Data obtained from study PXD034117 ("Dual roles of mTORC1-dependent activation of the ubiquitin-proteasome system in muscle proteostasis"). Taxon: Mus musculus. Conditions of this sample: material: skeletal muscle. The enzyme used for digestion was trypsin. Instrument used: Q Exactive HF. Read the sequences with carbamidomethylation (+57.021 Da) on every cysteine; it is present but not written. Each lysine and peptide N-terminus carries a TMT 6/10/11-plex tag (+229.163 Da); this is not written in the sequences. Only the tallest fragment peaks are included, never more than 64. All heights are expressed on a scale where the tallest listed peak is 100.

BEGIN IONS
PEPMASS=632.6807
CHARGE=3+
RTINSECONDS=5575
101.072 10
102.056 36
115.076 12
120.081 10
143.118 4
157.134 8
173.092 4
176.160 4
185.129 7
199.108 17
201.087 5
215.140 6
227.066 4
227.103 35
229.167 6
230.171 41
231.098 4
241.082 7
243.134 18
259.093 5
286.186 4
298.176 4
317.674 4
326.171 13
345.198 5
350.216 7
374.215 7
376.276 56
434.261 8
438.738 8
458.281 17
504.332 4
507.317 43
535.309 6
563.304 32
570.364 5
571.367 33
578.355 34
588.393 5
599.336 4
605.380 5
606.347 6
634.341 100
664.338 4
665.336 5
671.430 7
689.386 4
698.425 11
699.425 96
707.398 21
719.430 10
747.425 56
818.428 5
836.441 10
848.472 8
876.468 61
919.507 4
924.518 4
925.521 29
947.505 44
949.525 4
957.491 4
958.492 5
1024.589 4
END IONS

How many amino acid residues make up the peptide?
Its length is 13 residues.

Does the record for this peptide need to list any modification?
Negative.

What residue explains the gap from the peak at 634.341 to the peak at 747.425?
Gap 113.084: leucine or isoleucine (L/I), residue mass 113.084.

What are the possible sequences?
GFEALEALEEAMK
Assignment confidence: secure, 99%

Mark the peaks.
y(1) at 376.276; y(2) at 507.317; y(3) at 578.355; y(4) at 707.398; y(5) at 836.441; y(6) at 949.525; b(2) at 434.261; b(3) at 563.304; b(4) at 634.341; b(5) at 747.425; b(6) at 876.468; b(7) at 947.505; y(4)-H2O at 689.386; y(4)-H2O²⁺ at 345.198; y(5)-H2O at 818.428; a(3) at 535.309; a(4) at 606.347; a(5) at 719.430; a(6) at 848.472; a(7) at 919.507; internal AL-CO at 157.134; internal EA-CO at 173.092; internal AL at 185.129; internal EA at 201.087; internal LE-CO at 215.140; internal EE-CO at 231.098; internal EE-H2O at 241.082; internal LE at 243.134; internal EE at 259.093; E immonium at 102.056; F immonium at 120.081; whole tag at 230.171

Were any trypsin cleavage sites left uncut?
No, none.

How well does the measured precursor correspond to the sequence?
The calculated m/z is 632.6778, so the error is +4.6 ppm.

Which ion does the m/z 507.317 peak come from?
m/z 507.317 corresponds to y(2), i.e. the last 2 residues (MK), charge 1+.